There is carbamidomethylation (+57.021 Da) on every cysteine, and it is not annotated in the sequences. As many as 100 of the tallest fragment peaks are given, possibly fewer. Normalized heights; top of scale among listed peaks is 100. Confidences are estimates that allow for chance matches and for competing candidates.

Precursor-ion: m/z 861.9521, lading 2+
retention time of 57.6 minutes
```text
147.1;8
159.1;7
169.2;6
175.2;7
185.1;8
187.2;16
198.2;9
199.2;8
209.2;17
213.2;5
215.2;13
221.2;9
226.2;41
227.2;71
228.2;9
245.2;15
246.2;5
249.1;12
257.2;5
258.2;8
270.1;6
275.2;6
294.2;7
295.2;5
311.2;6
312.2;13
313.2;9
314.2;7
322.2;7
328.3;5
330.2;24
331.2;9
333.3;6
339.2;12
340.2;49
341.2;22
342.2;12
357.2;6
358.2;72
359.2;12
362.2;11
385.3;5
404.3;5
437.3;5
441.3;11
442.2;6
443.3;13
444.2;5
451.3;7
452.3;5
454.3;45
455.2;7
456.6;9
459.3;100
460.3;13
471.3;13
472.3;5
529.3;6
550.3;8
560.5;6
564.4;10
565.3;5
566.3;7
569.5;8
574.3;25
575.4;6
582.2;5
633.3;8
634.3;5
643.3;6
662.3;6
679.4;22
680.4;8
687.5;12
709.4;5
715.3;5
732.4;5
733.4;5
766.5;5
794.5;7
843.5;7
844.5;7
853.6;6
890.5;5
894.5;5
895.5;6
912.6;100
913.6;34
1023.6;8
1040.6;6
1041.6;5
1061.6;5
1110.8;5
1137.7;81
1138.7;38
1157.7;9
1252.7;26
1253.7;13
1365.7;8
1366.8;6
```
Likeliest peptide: [Acetyl]-TTLLDPQPQIDPSQK
Assignment confidence: 0.99
Modifications: acetylation on the N-terminus; Calculated monoisotopic mass: 1721.8836 Da; Share of listed intensity explained: 60%; Backbone bonds with an ion: 12 of 14; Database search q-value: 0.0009; Residues the ladder does not order: T1-T2, P8-Q9
Marked peaks: 147.1: y1, 275.2: y2, 362.2: y3, 459.3: y4, 574.3: y5, 687.5: y6, 912.6: y8, 1040.6: y9, 1137.7: y10, 569.5: y10^2, 1252.7: y11, 1365.7: y12, 245.2: b2, 358.2: b3, 471.3: b4, 257.2: y2-H2O, 258.2: y2-NH3, 441.3: y4-H2O, 894.5: y8-H2O, 895.5: y8-NH3, 1023.6: y9-NH3, 227.2: b2-H2O, 340.2: b3-H2O, 794.5: b7-NH3, 890.5: b8-H2O, 330.2: a3, 443.3: a4, 359.2: b3 M+1, 460.3: y4 M+1, 472.3: b4 M+1, 575.4: y5 M+1, 913.6: y8 M+1, 1041.6: y9 M+1, 1138.7: y10 M+1, 1253.7: y11 M+1, 1366.8: y12 M+1

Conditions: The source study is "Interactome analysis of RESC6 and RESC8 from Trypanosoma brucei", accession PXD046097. The specimen is from Trypanosoma brucei. Experimental condition: strain: procyclic form 29-13; material: mitochondrial extract; extract: streptavidin pulldown of biotinylated proteins; genotype: RESC8-TurboID, RESC14 RNAi. Enzyme: trypsin. Instrument = Orbitrap Fusion Lumos; fragmentation = HCD. Low-resolution MS/MS; allow 0.5 m/z on fragment masses.